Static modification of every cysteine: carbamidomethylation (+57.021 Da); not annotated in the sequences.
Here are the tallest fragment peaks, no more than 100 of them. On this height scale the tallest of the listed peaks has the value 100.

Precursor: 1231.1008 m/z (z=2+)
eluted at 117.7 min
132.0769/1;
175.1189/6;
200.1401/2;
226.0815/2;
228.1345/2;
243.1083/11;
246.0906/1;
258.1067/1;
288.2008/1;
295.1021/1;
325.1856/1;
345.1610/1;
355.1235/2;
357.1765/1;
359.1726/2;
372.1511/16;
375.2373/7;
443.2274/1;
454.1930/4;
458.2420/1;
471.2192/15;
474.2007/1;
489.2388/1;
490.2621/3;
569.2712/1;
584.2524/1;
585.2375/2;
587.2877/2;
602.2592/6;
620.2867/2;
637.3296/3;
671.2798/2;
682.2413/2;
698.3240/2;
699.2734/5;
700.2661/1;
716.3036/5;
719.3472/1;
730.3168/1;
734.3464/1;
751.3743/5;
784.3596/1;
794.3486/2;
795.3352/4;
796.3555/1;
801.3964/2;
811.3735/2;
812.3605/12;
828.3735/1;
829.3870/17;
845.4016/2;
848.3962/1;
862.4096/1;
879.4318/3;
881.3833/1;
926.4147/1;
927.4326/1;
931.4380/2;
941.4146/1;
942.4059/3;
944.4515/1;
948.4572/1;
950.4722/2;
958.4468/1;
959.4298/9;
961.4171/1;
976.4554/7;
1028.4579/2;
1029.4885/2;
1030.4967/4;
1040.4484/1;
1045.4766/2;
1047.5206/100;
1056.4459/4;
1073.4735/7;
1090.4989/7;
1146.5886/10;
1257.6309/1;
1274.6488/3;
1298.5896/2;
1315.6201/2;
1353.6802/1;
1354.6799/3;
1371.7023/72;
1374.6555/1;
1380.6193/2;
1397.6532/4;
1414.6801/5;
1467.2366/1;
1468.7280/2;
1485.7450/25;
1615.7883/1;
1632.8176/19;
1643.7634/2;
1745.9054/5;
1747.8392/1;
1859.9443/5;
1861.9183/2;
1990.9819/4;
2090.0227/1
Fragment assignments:
175.1189  y1
288.2008  y2
375.2373  y3
490.2621  y4
637.3296  y5
751.3743  y6
879.4318  y7
950.4722  y8
1047.5206  y9
1146.5886  y10
1274.6488  y11
1371.7023  y12
1485.7450  y13
1632.8176  y14
1745.9054  y15
1859.9443  y16
1990.9819  y17
243.1083  b2
372.1511  b3
471.2192  b4
602.2592  b5
716.3036  b6
829.3870  b7
976.4554  b8
1090.4989  b9
1315.6201  b11
1414.6801  b12
734.3464  y6-NH3
862.4096  y7-NH3
1030.4967  y9-NH3
1257.6309  y11-NH3
1353.6802  y12-H2O
1354.6799  y12-NH3
1468.7280  y13-NH3
1615.7883  y14-NH3
226.0815  b2-NH3
355.1235  b3-NH3
454.1930  b4-NH3
584.2524  b5-H2O
585.2375  b5-NH3
699.2734  b6-NH3
811.3735  b7-H2O
812.3605  b7-NH3
958.4468  b8-H2O
959.4298  b8-NH3
1073.4735  b9-NH3
1298.5896  b11-NH3
1397.6532  b12-NH3
443.2274  a4
801.3964  a7
948.4572  a8
200.1401  int NL-CO
228.1345  int NL
246.0906  int MN
258.1067  int QE
325.1856  int PQV
345.1610  int VMN
357.1765  int QEV
359.1726  int MNL
458.2420  int VMNL
474.2007  int EVMN
Call: NQEVMNLFNPQVPAQNFDSIR
ID confidence: 99%
Modifications: none
Formula: C107H165N31O34S
Precursor mass error: +0.6 ppm
Order taken from the database: N1-Q2

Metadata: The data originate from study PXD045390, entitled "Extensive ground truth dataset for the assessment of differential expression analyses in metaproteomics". The digestion used trypsin. Acquired on Orbitrap Exploris 480 with HCD.